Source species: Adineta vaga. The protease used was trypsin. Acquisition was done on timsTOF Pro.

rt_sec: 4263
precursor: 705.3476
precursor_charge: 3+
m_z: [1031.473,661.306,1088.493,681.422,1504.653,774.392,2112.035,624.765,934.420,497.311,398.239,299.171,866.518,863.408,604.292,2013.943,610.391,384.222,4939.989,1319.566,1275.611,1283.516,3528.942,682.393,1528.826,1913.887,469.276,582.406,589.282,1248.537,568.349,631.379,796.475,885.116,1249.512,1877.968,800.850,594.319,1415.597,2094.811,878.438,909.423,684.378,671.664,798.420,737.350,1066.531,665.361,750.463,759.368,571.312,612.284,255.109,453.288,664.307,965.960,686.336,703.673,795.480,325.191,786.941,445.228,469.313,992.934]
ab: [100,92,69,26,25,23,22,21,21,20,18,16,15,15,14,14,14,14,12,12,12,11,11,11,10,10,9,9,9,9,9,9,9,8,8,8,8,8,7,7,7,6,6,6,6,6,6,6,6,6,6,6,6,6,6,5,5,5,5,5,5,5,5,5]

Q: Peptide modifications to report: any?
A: Affirmative: carbamidomethylation on C11 and carbamidomethylation on C14.

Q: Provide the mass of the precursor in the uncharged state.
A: 2113.021 Da, found by subtracting 1.00728 from the m/z and multiplying the difference by 3.

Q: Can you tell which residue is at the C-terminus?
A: Residue: arginine (R).

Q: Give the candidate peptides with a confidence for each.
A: GIGGIVLANAC[Carbamidomethyl]GPC[Carbamidomethyl]IGQWDR
Est. probability: 99%

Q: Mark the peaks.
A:
y4: 604.292
y5: 661.306
y6: 774.392
y7: 934.420
y8: 1031.473
y9: 1088.493
y10: 1248.537
y10²⁺: 624.765
y11: 1319.566
y13: 1504.653
b5: 398.239
b6: 497.311
b7: 610.391
b8: 681.422
b9: 795.480
b10: 866.518
y12-H2O: 1415.597
y14-NH3²⁺: 800.850
b12-NH3: 1066.531
a6: 469.313
internal LAN: 299.171

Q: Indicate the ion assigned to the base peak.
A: You are looking at y8 at m/z 1031.473, which corresponds to the last 8 residues (PCIGQWDR), charge 1+.

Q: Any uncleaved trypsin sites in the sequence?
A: None present.

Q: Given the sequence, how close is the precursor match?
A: Computed m/z 705.3472, giving +0.6 ppm error.